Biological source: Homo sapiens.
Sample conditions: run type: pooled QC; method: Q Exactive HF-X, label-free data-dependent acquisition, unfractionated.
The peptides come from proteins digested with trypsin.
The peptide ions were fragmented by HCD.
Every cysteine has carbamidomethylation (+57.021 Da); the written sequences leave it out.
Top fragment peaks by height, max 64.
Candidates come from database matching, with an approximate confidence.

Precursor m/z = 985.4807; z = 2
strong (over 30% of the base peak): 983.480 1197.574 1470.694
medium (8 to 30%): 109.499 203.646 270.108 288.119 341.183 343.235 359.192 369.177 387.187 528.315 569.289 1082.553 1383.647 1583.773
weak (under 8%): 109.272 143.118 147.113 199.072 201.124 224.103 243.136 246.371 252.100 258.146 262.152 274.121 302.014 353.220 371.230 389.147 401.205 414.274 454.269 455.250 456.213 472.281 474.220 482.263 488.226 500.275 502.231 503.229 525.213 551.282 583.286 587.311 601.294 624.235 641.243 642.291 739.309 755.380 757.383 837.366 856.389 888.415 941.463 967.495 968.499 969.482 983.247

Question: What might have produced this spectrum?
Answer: {"ESAVLSWDVPENDGGAPVK": 0.99}

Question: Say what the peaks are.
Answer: y1 (147.11), b2-18 (199.07), int LS (201.12), int SAV (258.15), b3-18 (270.11), int SW (274.12), b3 (288.12), y3 (343.24), a4 (359.19), b4-18 (369.18), int SAVL (371.23), b4 (387.19), int SWD (389.15), y4 (414.27), y5-17 (454.27), b5-18 (482.26), b5 (500.28), int LSWD (502.23), y6 (528.32), b6-18 (569.29), b6 (587.31), b7-18 (755.38), y8 (757.38), b8 (888.42), b9-18 (969.48), y10 (983.48), y11 (1082.55), y12 (1197.57), y13 (1383.65), y14 (1470.69), y15 (1583.77)

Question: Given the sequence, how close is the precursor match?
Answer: The theoretical value, m/z 985.4787, yields a relative error of +2.0 ppm.